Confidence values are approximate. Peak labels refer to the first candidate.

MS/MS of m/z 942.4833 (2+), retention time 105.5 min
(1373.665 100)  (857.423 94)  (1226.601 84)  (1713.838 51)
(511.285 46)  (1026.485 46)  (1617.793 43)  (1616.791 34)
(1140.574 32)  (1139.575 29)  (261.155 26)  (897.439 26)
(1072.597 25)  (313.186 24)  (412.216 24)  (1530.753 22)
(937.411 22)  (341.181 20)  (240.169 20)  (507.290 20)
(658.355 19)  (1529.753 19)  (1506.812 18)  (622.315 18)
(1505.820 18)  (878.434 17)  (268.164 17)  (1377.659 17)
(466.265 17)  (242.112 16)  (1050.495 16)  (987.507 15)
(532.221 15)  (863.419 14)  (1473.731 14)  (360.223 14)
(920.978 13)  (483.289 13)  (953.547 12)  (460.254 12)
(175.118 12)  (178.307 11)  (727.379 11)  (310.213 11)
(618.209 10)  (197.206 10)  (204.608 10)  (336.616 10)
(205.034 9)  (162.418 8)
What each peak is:
- y2 +NK, 261.155
- y3 +V, 360.223
- y4 +F, 507.290
- y5 +D, 622.315
- y7 +FQ, 897.439
- y8 +E, 1026.485
- y9 +L, 1139.575
- y10 +S, 1226.601
- y11 +F, 1373.665
- y13 +GV, 1529.753
- y14 +S, 1616.791
- y15 +P, 1713.838
- y15++, 857.423
- b2 +(+57.02)-LP, 268.164
- b4 +SG, 412.216
- b5 +V, 511.285
- b6 +F, 658.355
- b9 +SLE, 987.507
- b12 +FQD, 1377.659
- b7-H2O, 727.379
- a2, 240.169
- a5, 483.289
- int(PSG), 242.112
- int(PSGV), 341.181
- y9 isotope, 1140.574
- y13 isotope, 1530.753
- y14 isotope, 1617.793
Best candidate: (+57.02)-LPSGVFSLEFQDFVNK
Estimated confidence: strong
Other contenders: nothing close
Theoretical neutral mass: 1882.9465 Da
Backbone bonds with an ion: 13 of 15
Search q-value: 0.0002
Protein match: Dual specificity mitogen-activated protein kinase kinase 1 (MAP2K1, Q02750)
Location: 325-340
Protein's organism: Homo sapiens
Precursor neutral mass: 1882.952 Da
Residues whose order the peaks leave open: F10-Q11, N15-K16

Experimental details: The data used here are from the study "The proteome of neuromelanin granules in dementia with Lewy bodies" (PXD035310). Biological source: Homo sapiens. The protein sample was treated with trypsin for digestion. MS instrument: Orbitrap Fusion Lumos | fragmentation: HCD.